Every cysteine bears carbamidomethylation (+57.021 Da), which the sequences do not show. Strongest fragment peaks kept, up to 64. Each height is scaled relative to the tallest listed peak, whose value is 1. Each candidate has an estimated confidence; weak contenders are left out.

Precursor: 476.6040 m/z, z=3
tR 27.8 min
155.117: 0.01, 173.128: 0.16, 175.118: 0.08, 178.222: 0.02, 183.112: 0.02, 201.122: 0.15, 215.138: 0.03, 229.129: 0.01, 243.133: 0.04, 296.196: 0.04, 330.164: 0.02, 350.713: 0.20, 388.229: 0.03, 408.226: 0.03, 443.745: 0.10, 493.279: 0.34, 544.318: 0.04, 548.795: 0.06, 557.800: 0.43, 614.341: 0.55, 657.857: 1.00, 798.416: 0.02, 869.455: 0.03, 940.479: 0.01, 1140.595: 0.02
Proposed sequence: ISIEVADRGVAAAR
Estimated probability: 99%
PTMs: none
Formula: C60H106N20O20
Theoretical neutral mass: 1426.7892 Da
Error: +0.7 ppm
Bonds covered: 10 of 13
Ions assigned: y13²⁺ = 657.86; y12²⁺ = 614.34; y11²⁺ = 557.80; y10²⁺ = 493.28; y7²⁺ = 350.71; a2 = 173.13; b2 = 201.12; y9²⁺ = 443.75; y1 = 175.12; y11-H2O²⁺ = 548.80; internal IE = 243.13; y6 = 544.32; b3-H2O = 296.20; y8²⁺ = 408.23; y9-NH3 = 869.46; internal IE-CO = 215.14; y4 = 388.23; internal SIE = 330.16; b2-H2O = 183.11; y8-NH3 = 798.42; y2-NH3 = 229.13

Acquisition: Sample: Mycolicibacterium smegmatis. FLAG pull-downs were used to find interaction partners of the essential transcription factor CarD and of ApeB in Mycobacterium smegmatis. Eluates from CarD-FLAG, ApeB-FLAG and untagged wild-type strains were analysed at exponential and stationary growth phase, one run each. Recorded for this sample: material: cells; genotype: wild type (untagged); time: stationary phase (24 h); medium: Middlebrook 7H9 with 0.2% glycerol and 0.05% Tween 80; extract: anti-FLAG immunoprecipitation eluate. The proteins underwent trypsin digestion. MS2 spectra: HCD, acquired on Orbitrap Fusion Lumos.